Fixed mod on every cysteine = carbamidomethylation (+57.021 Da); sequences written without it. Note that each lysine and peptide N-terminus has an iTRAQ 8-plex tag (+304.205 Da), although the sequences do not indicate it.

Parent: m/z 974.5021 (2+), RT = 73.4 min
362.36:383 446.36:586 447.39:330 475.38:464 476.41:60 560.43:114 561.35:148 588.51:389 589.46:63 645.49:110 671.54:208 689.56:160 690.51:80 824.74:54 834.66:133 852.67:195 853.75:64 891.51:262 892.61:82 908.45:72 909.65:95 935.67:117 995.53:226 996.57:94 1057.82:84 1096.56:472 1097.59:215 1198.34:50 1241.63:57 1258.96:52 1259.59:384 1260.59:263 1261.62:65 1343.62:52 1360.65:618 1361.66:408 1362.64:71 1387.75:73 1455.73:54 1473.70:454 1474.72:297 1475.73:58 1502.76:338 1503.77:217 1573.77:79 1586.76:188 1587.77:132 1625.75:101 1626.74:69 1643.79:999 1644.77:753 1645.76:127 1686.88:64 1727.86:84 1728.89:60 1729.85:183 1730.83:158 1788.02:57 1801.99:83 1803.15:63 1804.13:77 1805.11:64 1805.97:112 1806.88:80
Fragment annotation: 446.36 -> y4; 561.35 -> y5 +D; 908.45 -> y7 +W(+31.99)E; 995.53 -> y8 +S; 1096.56 -> y9 +T; 1259.59 -> y10 +Y; 1360.65 -> y11 +T; 1473.70 -> y12 +L; 1586.76 -> y13 +L; 362.36 -> b1 +G; 475.38 -> b2 +L; 588.51 -> b3 +L; 689.56 -> b4 +T; 852.67 -> b5 +Y; 1387.75 -> b9; 1502.76 -> b10 +D; 1573.77 -> b11 +A; 1686.88 -> b12 +L; 891.51 -> y7-NH3; 1241.63 -> y10-H2O; 1343.62 -> y11-NH3; 1455.73 -> y12-H2O; 671.54 -> b4-H2O; 834.66 -> b5-H2O; 935.67 -> b6-H2O; 560.43 -> a3; 476.41 -> b2 M+1; 589.46 -> b3 M+1; 853.75 -> b5 M+1; 892.61 -> y7-NH3 M+1; 996.57 -> y8 M+1; 1097.59 -> y9 M+1; 1260.59 -> y10 M+1; 1361.66 -> y11 M+1; 1474.72 -> y12 M+1; 1503.77 -> b10 M+1; 1587.77 -> y13 M+1
Top hit: GLLTYTSW(+31.99)EDALSR
Match confidence: good, 90%
Not ruled out: n/a
Theoretical neutral mass: 1946.9892 Da
Precursor neutral mass: 1946.990 Da
Order taken from the database: W8-E9, S13-R14

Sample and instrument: The sample under study is from Rattus rattus. Sample conditions: material: INS-1E insulinoma cells; strain: INS-1E. Proteins were subjected to digestion with trypsin. Instrument = LTQ Orbitrap Velos; fragmentation = CID. Fragment m/z values are accurate only to about 0.5.